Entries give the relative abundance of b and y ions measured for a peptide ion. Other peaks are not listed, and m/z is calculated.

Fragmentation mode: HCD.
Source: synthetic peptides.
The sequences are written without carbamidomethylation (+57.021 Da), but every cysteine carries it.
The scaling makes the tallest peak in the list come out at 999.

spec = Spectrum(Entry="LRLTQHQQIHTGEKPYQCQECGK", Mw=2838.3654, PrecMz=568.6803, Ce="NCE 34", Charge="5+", peaks={147.113: (345, "y1+"), 204.134: (400, "y2+"), 270.192: (91, "b2+"), 364.165: (599, "y3+"), 375.224: (200, "b6++"), 383.277: (54, "b3+"), 391.152: (91, "y6++"), 419.239: (164, "b10+++"), 439.254: (436, "b7++"), 452.921: (91, "b11+++"), 471.928: (54, "b12+++"), 476.208: (73, "y11+++"), 484.324: (182, "b4+"), 493.208: (418, "y4+"), 503.283: (999, "b8++"), 514.943: (254, "b13+++"), 559.825: (472, "b9++"), 585.239: (109, "y9++"), 612.383: (726, "b5+"), 621.266: (218, "y5+"), 628.355: (254, "b10++"), 649.287: (291, "y10++"), 707.389: (54, "b12++"), 740.376: (145, "b18+++"), 742.319: (127, "y12++"), 743.337: (145, "y18+++"), 749.442: (254, "b6+"), 771.910: (236, "b13++"), 781.297: (654, "y6+"), 792.843: (272, "y13++"), 861.372: (109, "y14++"), 877.500: (73, "b7+"), 909.355: (164, "y7+"), 1072.419: (91, "y8+"), 1118.643: (127, "b9+"), 1169.471: (400, "y9+")})

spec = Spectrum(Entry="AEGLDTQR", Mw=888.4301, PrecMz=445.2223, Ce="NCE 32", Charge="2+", peaks={175.119: (90, "y1+"), 201.087: (290, "b2+"), 258.108: (140, "b3+"), 303.178: (50, "y2+"), 404.225: (300, "y3+"), 519.252: (390, "y4+"), 632.336: (110, "y5+"), 689.358: (999, "y6+"), 818.400: (60, "y7+")})

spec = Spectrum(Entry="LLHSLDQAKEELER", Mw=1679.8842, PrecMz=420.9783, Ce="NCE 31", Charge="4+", peaks={175.119: (400, "y1+"), 209.126: (10, "y3++"), 226.137: (10, "b4++"), 227.175: (20, "b2+"), 304.162: (430, "y2+"), 340.192: (100, "b6++"), 364.234: (250, "b3+"), 402.217: (220, "y6++"), 417.246: (370, "y3+"), 437.735: (270, "y7++"), 451.266: (160, "b4+"), 485.579: (390, "y12+++"), 501.764: (110, "y8++"), 523.274: (160, "y13+++"), 546.288: (430, "y4+"), 559.278: (280, "y9++"), 564.350: (50, "b5+"), 615.820: (80, "y10++"), 632.830: (40, "b11++"), 659.336: (579, "y11++"), 675.331: (999, "y5+"), 679.377: (110, "b6+"), 727.865: (50, "y12++"), 803.426: (280, "y6+"), 807.436: (30, "b7+"), 874.463: (200, "y7+"), 878.473: (40, "b8+"), 1002.521: (30, "y8+"), 1117.548: (30, "y9+")})